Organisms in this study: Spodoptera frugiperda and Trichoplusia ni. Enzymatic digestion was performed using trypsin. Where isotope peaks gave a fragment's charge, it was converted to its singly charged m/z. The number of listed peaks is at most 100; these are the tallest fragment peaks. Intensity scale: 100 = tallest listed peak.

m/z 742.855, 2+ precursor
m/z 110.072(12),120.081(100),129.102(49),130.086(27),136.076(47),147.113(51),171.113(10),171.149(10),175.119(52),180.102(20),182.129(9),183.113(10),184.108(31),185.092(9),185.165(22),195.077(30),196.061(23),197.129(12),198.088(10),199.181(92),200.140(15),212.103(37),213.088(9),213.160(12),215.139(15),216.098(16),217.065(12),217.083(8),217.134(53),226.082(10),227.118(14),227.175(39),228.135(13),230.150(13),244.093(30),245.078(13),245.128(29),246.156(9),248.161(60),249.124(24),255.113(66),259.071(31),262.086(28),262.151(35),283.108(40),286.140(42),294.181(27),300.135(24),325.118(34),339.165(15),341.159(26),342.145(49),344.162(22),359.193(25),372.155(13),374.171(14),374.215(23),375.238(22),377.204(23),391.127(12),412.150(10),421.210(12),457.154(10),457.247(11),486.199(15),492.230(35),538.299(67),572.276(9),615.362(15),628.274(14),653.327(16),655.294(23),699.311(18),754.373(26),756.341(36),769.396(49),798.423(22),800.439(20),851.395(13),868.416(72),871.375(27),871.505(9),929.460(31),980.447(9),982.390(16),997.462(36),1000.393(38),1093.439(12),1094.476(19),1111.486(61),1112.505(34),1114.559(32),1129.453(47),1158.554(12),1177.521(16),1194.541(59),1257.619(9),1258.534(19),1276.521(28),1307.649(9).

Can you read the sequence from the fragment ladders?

Charge 2+ and m/z 742.855 put the neutral mass of the precursor at 1483.695 Da.

y ions: C-terminus first, starting mass water plus a proton (19.018):
y1 175.119: +156.101 = R
y2 262.151: +87.032 = S
y3 375.238: +113.087 = L/I
y4 538.299: +163.061 = Y
y5 653.327: +115.028 = D
y6 754.373: +101.046 = T
y7 868.416: +114.043 = N
y8 997.462: +129.046 = E
y10 1258.534: +261.072 = perhaps C(+57.02) + T, or M(+15.99) + N (order unknown)
What remains between the final y ion and the whole peptide (MH+)? 226.17 = a mass that would fit L/I + L/I

Beginning at a proton (1.007), read the b ions from the N-terminus:
b2 227.175: +226.168 = a mass that would fit L/I + L/I
b3 374.215: +147.040 = M(+15.99)

Given the precursor mass, the b ion at 374.215 and the y ion at 997.462 break bonds that are 114.03 apart: N

So far the sequence reads <226.168>M[Oxidation]NENTDYLSR, with masses in place of the unread parts. Any L could be I.

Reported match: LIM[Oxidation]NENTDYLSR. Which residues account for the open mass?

LI weighs 226.168, for the gap of 226.168.
Calculated mass 1483.698 Da; observed 1483.695 Da.

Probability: 99%
Ions assigned: 175.119 y1, 262.151 y2, 375.238 y3, 538.299 y4, 653.327 y5, 754.373 y6, 868.416 y7, 997.462 y8, 1258.534 y10, 227.175 b2, 374.215 b3, 245.128 y2-NH3, 851.395 y7-NH3, 1094.476 y9-NH3, 1194.541 y10-CH4SO, 199.181 a2, 391.127 M[Oxidation]NE internal, 136.076 imm Y